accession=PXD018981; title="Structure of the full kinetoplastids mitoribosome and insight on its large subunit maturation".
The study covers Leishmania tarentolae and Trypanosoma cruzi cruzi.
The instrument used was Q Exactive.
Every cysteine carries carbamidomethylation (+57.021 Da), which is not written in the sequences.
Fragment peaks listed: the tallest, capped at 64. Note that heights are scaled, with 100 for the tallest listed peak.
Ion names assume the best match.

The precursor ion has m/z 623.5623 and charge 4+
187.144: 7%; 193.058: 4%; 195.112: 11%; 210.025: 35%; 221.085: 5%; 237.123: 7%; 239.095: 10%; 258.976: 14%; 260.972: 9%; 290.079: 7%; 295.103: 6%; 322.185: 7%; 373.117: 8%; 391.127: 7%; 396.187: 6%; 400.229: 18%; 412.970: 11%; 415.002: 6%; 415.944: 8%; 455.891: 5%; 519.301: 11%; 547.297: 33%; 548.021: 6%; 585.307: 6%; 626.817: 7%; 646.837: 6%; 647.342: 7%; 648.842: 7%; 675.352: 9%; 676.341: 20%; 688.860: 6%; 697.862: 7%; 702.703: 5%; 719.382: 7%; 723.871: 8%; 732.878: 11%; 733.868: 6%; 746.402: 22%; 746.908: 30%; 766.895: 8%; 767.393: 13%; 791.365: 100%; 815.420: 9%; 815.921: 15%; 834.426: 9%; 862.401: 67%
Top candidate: unknown
Precursor neutral mass: 2490.220 Da